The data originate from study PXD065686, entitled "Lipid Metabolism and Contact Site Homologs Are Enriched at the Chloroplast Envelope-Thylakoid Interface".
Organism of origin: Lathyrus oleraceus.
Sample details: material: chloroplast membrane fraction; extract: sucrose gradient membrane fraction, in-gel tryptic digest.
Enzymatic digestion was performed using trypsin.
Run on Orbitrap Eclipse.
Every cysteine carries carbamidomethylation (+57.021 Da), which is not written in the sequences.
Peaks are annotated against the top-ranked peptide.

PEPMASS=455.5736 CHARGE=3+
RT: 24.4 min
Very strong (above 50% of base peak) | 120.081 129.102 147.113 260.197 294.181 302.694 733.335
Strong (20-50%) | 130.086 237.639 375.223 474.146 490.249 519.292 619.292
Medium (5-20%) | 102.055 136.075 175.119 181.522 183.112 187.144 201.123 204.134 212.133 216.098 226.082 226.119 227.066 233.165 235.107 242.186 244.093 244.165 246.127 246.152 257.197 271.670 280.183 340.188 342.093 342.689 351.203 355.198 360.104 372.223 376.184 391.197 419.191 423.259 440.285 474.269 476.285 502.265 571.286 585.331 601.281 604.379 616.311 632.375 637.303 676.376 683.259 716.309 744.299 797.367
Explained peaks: y1 +K 147.113 | y2 +I 260.197 | y3 +D 375.223 | y4 +D 490.249 | y5 +E 619.292 | y6 +N 733.335 | b2 +KK 257.197 | b2++ 129.102 | b3 +D 372.223 | b4 +F 519.292 | b5 +I 632.375 | y1-NH3 130.086 | y2-H2O 242.186 | y5-H2O 601.281 | y6-NH3 716.309 | b3-NH3 355.198 | b4-NH3 502.265 | a5 604.379 | internal-NE-CO 216.098 | internal-NE-H2O 226.082 | internal-NE 244.093 | internal-EDD-H2O 342.093 | internal-EDD 360.104 | internal-DFI 376.184 | internal-KDF 391.197 | internal-NEDD 474.146 | imm(E) 102.055 | imm(F) 120.081
Peptide call: KKDFINEDDIK
Chance of being right: 99%
Formula: C60H97N15O21 | Theoretical neutral mass: 1363.6983 Da | Precursor error: +0.5 ppm | Matched intensity: 61% | Cleavages seen: 9 of 10 | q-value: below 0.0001 | Measured neutral mass: 1363.699 Da | Order taken from the database: none